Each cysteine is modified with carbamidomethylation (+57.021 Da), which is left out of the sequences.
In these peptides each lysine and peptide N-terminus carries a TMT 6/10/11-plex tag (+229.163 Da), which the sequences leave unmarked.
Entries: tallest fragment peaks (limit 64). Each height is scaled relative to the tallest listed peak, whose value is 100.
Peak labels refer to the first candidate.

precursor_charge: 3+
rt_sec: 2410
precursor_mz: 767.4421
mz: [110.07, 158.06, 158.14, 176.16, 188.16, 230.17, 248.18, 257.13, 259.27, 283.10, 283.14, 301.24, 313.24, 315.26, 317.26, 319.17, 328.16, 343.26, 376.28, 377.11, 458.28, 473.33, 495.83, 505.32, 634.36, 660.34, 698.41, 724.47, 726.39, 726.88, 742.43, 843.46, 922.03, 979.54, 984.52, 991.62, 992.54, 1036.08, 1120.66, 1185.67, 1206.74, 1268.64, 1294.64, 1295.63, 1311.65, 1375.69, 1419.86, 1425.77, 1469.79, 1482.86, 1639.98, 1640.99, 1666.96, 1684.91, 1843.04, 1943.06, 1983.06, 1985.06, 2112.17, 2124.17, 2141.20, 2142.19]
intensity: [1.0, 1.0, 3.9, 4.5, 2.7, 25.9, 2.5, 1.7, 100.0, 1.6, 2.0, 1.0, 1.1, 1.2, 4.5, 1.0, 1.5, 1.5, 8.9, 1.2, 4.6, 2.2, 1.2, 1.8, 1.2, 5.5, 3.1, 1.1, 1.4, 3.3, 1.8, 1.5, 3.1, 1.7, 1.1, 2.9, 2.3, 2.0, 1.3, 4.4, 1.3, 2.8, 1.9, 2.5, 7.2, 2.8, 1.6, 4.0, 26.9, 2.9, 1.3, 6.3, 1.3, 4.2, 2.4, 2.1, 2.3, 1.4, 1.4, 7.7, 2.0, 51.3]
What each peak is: {"y(1)": 376.28, "y(2)": 505.32, "y(3)": 634.36, "y(4)": 991.62, "y(5)": 1120.66, "y(7)": 1640.99, "y(9)": 1843.04, "y(9)²⁺": 922.03, "y(10)²⁺": 979.54, "b(1)": 343.26, "b(2)": 458.28, "b(4)": 660.34, "b(8)": 1666.96, "a(1)": 315.26, "intact tag": 230.17}
Top hit: LDSDYKEKEEK [fairly high]
Theoretical neutral mass: 2299.3083 Da
Mass error: -1.6 ppm
Intensity explained: 20%
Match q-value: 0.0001
Protein match: Uncharacterized protein YvlB (yvlB, O34628)
Location: 29-39
Organism: Bacillus subtilis
Observed mass: 2299.304 Da
Stretches of unproven order: S3-D4, Y5-K6

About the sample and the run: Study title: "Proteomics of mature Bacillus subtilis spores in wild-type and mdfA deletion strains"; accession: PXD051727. Sample organism: Bacillus subtilis PY79. Experimental condition: strain: PY79; material: mature spores; extract: high pH reversed-phase peptide fraction; fraction: 3. enzyme=trypsin. The spectra were recorded on Orbitrap Fusion.